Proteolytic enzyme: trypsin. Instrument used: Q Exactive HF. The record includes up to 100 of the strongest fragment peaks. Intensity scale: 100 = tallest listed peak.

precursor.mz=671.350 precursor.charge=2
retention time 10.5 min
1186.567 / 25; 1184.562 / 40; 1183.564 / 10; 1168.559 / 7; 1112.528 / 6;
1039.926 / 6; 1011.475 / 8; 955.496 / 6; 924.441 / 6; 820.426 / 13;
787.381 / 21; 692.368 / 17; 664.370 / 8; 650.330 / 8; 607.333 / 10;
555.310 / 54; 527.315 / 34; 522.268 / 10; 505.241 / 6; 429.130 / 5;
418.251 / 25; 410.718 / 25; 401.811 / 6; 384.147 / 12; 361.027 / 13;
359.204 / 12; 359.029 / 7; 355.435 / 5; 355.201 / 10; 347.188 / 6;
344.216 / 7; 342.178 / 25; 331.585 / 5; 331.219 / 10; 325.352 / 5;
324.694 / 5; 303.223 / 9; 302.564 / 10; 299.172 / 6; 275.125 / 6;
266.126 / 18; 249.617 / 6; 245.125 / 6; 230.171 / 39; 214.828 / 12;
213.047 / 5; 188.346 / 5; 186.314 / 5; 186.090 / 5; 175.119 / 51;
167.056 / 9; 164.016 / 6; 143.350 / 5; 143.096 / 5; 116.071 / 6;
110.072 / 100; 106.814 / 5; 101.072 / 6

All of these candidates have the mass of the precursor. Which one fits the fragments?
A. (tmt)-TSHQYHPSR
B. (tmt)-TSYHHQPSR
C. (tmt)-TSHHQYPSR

Which one? C, (tmt)-TSHHQYPSR. How many b and y ions match? 8 for A, 6 for B and 13 for C.

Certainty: 0.99
Peaks accounted for:
mz,ion
101.072,imm. Q
110.072,imm. H
175.119,y1
230.171,tag ion
245.125,y2-NH3
266.126,int. HQ
275.125,int. HH
303.223,a1
331.219,b1
342.178,y3-NH3
359.204,y3
410.718,b5++
418.251,b2
505.241,y4-NH3
522.268,y4
527.315,a3
555.310,b3
650.330,y5
664.370,a4
692.368,b4
787.381,y6
820.426,b5
924.441,y7
1011.475,y8